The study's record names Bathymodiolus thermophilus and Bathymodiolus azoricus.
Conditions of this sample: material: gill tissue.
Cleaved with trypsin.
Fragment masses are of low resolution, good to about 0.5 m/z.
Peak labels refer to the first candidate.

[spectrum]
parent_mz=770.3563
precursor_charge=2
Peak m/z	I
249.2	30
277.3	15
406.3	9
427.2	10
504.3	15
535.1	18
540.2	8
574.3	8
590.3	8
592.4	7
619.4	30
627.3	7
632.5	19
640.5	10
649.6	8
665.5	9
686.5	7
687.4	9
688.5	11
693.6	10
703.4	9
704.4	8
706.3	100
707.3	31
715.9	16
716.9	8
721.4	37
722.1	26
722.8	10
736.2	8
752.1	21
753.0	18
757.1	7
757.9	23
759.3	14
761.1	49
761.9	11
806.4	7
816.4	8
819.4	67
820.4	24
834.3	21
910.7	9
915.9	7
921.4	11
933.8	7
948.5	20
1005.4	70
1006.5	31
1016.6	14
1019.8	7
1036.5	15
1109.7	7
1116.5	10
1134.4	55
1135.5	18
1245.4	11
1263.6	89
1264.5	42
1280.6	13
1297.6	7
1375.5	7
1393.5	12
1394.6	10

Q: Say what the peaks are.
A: a2 (249.2) | b2 (277.3) | b3 (406.3) | y4 (504.3) | b4 (535.1) | b5-H2O (574.3) | b5 (592.4) | y5 (619.4) | y11++ (632.5) | b6-H2O (703.4) | y6 (706.3) | y6 13C (707.3) | b6 (721.4) | precursor-H2O++ (761.1) | a7 (806.4) | b7-H2O (816.4) | y7 (819.4) | y7 13C (820.4) | b7 (834.3) | b8 (921.4) | y8 (948.5) | y9 (1005.4) | y9 13C (1006.5) | b9 (1036.5) | y10-H2O (1116.5) | y10 (1134.4) | y10 13C (1135.5) | y11 (1263.6) | y11 13C (1264.5) | b11 (1280.6) | b12-H2O (1375.5) | b12 (1393.5) | b12 13C (1394.6)

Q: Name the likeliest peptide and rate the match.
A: YLEEGELSDDEIK
Confidence: 99%

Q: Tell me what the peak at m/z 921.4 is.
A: Peak m/z 921.4 -> b8: the first 8 residues (YLEEGELS), charge 1+.

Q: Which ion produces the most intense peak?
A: What appears at m/z 706.3 is y6, namely the last 6 residues (SDDEIK), charge 1+.